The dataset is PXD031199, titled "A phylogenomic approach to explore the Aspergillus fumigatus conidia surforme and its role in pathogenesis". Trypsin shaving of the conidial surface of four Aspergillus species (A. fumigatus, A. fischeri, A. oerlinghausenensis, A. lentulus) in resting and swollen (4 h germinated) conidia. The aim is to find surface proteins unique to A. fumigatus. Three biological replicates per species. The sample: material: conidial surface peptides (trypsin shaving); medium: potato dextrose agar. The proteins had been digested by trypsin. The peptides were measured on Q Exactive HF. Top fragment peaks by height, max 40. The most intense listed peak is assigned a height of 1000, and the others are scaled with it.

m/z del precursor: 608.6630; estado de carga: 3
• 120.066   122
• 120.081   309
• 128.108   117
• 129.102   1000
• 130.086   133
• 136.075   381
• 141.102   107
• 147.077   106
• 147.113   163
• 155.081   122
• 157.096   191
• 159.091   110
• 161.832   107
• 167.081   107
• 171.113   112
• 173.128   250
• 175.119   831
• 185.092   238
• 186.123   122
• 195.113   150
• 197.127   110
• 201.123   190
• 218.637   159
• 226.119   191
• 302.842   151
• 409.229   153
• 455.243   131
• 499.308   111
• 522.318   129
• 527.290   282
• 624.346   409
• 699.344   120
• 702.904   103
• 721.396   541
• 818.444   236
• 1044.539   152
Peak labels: 175.119 is y1; 721.396 is y7; 624.346 is y6; 527.290 is y5; 185.092 is b2; 818.444 is y8; 157.096 is a2; 455.243 is b8(2+); 699.344 is b6; 167.081 is b2-H2O
Sequence: SPQETRLPPPPPPSAPR
Confidence: 99%
Next best: none close
Chemical formula: C81H130N24O24 | Error: -1.0 ppm | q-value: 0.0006 | Precursor neutral mass: 1822.967 Da | Order not shown by the fragments: S1-P2, Q3-R6, L7-P8, P13-P16